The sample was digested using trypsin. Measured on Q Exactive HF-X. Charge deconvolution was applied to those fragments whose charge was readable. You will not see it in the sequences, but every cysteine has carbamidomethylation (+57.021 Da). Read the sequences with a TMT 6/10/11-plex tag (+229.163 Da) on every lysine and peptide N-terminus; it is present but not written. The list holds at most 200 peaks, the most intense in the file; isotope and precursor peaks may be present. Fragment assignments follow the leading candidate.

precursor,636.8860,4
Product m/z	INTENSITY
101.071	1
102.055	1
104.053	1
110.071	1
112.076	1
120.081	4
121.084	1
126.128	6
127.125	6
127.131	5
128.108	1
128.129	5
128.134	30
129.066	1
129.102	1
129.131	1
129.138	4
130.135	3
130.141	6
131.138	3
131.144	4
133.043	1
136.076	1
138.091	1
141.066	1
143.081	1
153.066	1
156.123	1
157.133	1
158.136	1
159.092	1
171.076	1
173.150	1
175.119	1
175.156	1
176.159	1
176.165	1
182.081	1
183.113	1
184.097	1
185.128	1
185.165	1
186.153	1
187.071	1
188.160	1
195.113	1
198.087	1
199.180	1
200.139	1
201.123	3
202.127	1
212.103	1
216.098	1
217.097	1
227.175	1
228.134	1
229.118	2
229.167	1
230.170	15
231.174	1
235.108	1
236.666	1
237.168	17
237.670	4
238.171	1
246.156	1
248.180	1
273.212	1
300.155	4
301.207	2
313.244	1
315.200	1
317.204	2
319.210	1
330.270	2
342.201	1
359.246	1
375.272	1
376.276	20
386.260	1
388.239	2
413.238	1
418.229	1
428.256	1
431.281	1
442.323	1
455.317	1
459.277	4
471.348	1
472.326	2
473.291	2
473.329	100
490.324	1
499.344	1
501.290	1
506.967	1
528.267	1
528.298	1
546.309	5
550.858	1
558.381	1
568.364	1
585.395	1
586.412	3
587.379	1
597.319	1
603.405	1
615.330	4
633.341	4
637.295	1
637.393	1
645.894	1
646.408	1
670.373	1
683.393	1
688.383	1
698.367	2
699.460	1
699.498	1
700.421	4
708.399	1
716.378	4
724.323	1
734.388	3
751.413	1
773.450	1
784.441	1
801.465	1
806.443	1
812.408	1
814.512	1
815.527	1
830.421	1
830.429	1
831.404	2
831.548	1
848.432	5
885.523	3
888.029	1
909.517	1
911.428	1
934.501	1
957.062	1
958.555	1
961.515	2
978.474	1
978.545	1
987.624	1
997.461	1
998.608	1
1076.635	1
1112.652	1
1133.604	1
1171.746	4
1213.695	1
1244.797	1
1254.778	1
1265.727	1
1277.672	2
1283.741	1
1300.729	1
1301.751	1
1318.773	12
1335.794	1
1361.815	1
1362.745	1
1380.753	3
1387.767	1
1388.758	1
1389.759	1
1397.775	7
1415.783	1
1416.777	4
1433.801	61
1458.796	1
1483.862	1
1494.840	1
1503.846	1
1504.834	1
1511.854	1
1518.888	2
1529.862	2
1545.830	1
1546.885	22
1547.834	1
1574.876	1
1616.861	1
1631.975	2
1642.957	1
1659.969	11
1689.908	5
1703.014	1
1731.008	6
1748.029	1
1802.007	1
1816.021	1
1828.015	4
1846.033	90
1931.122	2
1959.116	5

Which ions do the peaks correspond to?
126.128 reporter; 127.125 reporter; 127.131 reporter; 128.129 reporter; 128.134 reporter; 129.131 reporter; 129.138 reporter; 130.135 reporter; 130.141 reporter; 131.138 reporter; 131.144 reporter; 157.133 int(LA-28); 158.136 int(LA-28) iso1; 185.128 int(LA); 187.071 int(AD); 198.087 int(TN-18); 199.180 int(IL-28); 200.139 int(NL-28); 201.123 int(DI-28); 202.127 int(DI-28) iso1; 216.098 int(TN); 227.175 int(IL); 228.134 int(NL); 229.118 int(DI); 230.170 cleaved tag; 231.174 cleaved tag iso1; 237.168 y2(2+); 237.670 y2(2+) iso1; 238.171 y2(2+) iso2; 273.212 a1; 300.155 int(LAD); 301.207 b1; 342.201 int(DIL); 359.246 y1-17; 376.276 y1; 388.239 b2; 413.238 int(DILA); 431.281 a3; 455.317 y2-18; 459.277 b3; 471.348 int(LK); 473.291 int(KD); 473.329 y2; 528.298 b4-18; 546.309 b4; 585.395 int(NLK); 586.412 y3; 615.330 b5-18; 633.341 b5; 699.460 int(LKDI); 699.498 y4; 700.421 int(NLKD); 708.399 b10-18(2+); 716.378 b6-18; 734.388 b6; 830.421 b7-18; 831.404 b7-17; 848.432 b7; 961.515 b8; 1301.751 b9-17; 1318.773 b9; 1415.783 b10-18; 1416.777 b10-17; 1433.801 b10; 1518.888 a11; 1529.862 b11-17; 1546.885 b11; 1631.975 a12; 1659.969 b12; 1703.014 a13; 1731.008 b13; 1828.015 b14-18; 1846.033 b14; 1931.122 a15; 1959.116 b15

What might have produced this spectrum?
ASASSTNLKDILADLIPK
ID confidence: 99%

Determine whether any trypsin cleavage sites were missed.
Missed cleavage count: 1; located after K9.

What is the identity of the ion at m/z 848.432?
The identity of the m/z 848.432 peak is b7: the first 7 residues (ASASSTN), charge 1+.

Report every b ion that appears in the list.
b1, b2, b3, b4, b5, b6, b7, b8, b9, b10, b11, b12, b13, b14 and b15.